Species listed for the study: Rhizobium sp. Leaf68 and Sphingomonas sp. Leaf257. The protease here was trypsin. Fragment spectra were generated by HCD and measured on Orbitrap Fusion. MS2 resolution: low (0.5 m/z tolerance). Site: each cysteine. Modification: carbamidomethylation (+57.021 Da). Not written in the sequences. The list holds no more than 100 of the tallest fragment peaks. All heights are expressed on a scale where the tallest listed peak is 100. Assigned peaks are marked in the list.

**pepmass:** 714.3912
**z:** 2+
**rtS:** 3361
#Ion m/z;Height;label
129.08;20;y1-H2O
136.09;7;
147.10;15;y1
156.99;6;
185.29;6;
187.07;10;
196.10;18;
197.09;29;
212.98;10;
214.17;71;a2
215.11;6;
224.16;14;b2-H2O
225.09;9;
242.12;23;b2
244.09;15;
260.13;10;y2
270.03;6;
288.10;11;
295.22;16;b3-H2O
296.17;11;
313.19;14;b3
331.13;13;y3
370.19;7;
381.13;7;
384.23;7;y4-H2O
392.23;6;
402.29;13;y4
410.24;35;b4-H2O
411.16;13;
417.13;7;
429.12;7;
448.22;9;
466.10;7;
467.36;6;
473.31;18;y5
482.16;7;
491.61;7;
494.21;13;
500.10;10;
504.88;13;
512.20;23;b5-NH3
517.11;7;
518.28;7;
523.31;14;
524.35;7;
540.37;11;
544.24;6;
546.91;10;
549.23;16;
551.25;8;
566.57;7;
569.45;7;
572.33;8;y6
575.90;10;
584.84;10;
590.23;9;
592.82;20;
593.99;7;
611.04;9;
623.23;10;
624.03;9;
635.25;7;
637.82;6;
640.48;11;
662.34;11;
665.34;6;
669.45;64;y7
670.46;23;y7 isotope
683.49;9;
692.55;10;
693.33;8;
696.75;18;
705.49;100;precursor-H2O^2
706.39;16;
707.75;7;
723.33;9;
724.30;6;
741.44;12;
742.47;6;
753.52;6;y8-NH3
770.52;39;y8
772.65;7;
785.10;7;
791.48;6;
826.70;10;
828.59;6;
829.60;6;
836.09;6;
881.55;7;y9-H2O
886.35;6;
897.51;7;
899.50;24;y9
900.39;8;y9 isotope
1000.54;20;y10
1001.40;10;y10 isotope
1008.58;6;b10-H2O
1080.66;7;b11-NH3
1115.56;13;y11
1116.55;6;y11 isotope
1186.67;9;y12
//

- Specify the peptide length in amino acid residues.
  Peptide length = 14 residues.

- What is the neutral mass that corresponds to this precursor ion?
  In daltons, 1426.768, from (m/z − 1.00728) × 2.

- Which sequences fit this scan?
  QIADTETPVAAALK 99%

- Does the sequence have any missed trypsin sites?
  The peptide contains none.

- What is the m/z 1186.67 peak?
  The identity of the m/z 1186.67 peak is y12: the last 12 residues (ADTETPVAAALK), charge 1+.

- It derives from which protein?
  Anthranilate synthase component 1 (trpE, A0ABU5LNT0, Sphingomonas sanguinis), residues 24 to 37 (not unique: other genes encoding it, 1).

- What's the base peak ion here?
  The signal at m/z 705.49 is annotated precursor-H2O^2: the whole peptide after loss of water.